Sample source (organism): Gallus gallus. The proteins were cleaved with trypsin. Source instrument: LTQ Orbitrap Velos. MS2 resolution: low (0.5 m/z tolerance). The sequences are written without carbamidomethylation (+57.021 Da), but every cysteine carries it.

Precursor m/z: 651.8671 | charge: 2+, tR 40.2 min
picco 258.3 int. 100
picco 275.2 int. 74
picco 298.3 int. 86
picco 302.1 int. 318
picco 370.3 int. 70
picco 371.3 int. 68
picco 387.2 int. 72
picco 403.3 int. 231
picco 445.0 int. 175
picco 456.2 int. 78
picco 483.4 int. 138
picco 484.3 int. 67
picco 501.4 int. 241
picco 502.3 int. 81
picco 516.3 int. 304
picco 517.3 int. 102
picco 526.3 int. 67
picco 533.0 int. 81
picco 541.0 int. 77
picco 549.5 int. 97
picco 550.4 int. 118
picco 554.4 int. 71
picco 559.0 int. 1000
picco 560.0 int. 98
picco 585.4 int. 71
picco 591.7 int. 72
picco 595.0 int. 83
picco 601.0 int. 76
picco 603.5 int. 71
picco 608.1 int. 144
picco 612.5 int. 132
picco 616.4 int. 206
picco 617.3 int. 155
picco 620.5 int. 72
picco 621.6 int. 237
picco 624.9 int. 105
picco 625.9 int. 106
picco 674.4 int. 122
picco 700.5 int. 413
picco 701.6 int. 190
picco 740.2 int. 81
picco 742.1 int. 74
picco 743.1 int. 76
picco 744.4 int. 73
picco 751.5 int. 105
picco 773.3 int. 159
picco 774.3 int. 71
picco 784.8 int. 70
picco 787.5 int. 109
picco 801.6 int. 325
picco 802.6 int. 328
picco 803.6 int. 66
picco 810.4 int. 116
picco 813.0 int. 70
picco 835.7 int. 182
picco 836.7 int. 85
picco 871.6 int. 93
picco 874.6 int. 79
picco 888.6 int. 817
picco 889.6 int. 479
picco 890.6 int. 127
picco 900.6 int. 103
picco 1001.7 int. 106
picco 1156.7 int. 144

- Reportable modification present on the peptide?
  Nope.

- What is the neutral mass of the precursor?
  It is 1301.720 Da, since (m/z − 1.00728) × 2 gives that value.

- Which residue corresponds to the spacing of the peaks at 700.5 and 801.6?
  The spacing of 101.1 matches threonine (T), whose residue mass is 101.0.

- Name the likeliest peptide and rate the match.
  1. ADDLSTAILKQK (99%)

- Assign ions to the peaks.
  559.0 -> y10^2 | 888.6 -> y8 | 889.6 -> y8 M+1 | 700.5 -> y6 | 801.6 -> y7 | 302.1 -> b3 | 516.3 -> y4 | 501.4 -> y9^2 | 403.3 -> y3 | 616.4 -> y11^2 | 701.6 -> y6 M+1 | 445.0 -> y8^2 | 1156.7 -> b11 | 612.5 -> y5-NH3 | 674.4 -> b7 | 787.5 -> b8 | 1001.7 -> y9 | 900.6 -> b9 | 517.3 -> y4 M+1 | 258.3 -> y2-NH3 | 871.6 -> y8-NH3 | 275.2 -> y2 | 387.2 -> a4 | 585.4 -> b6-H2O | 603.5 -> b6

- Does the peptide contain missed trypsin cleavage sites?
  Count: 1. Location: after K10.

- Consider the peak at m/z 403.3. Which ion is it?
  m/z 403.3 corresponds to y3, i.e. the last 3 residues (KQK), charge 1+.

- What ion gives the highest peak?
  The ion y10^2 gives the peak at m/z 559.0; it corresponds to the last 10 residues (DLSTAILKQK), charge 2+.